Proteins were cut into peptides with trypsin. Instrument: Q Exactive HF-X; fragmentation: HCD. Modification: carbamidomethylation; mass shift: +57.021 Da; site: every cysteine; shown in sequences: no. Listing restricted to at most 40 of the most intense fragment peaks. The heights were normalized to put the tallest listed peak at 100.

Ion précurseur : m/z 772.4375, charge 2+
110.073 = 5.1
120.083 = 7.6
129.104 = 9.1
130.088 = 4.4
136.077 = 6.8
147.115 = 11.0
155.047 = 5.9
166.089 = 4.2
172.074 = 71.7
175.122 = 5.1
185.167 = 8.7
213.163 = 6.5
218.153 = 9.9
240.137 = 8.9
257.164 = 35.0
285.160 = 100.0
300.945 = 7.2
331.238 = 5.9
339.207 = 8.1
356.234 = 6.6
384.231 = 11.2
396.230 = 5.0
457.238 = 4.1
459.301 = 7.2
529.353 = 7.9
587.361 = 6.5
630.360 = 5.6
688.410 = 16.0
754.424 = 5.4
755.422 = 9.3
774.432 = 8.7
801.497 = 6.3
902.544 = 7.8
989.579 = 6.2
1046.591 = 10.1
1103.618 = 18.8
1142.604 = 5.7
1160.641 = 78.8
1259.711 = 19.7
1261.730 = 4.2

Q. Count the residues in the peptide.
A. Residues: 16.

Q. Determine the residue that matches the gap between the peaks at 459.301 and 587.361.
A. The interval measures 128.060 and matches glutamine (Q), residue mass 128.059.

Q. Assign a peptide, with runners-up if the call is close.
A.
#1 GNIVGGGSTLTQQLAK | 99%

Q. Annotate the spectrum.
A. y1-H2O (129.10) | y1-NH3 (130.09) | y1 (147.12) | b2-NH3 (155.05) | b2 (172.07) | internal-IV-CO (185.17) | internal-IV (213.16) | y2 (218.15) | a3 (257.16) | b3 (285.16) | y3 (331.24) | a4 (356.23) | b4 (384.23) | y4 (459.30) | y5 (587.36) | y13 2+ (630.36) | y6 (688.41) | y7 (801.50) | y8 (902.54) | y9 (989.58) | y10 (1046.59) | y11 (1103.62) | y12 (1160.64) | y13 (1259.71)

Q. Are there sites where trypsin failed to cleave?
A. Zero missed sites.

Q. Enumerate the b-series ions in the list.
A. b2, b3 and b4.